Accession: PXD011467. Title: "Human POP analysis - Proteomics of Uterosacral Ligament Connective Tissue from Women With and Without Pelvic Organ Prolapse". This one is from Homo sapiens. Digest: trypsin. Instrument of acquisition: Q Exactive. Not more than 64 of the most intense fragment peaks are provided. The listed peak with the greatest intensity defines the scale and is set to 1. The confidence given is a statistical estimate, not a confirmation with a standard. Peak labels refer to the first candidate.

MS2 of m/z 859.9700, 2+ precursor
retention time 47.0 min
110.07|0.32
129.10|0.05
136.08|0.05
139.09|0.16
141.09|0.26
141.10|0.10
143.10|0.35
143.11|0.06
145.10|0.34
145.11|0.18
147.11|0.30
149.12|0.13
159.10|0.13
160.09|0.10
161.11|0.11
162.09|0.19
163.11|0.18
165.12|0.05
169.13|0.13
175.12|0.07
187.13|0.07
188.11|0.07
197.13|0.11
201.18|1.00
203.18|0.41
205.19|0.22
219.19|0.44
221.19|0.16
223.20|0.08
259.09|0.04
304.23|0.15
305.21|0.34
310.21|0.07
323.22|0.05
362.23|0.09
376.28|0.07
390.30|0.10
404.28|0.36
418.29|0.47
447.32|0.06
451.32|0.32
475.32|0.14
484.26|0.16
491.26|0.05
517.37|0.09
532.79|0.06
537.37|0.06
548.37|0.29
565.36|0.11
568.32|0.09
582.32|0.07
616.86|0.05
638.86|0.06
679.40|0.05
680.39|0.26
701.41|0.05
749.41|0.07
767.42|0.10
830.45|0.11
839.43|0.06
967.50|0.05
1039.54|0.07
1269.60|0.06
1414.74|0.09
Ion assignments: 305.21 intact tag, 390.30 a1, 418.29 b1, 451.32 y1, 537.37 a2, 565.36 b2, 679.40 y3, 680.39 b3, 749.41 b4-18, 767.42 b4, 839.43 y4, 1039.54 y6
Best hit: (itraq8)-LFDSIC(cam)NNK(itraq8) (confidence 99%)
Elemental formula: C61[13C]14H123N19[15N]2O22S; Calculated mass: 1717.9283 Da; Matched intensity: 20%; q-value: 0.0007; Neutral mass: 1717.925 Da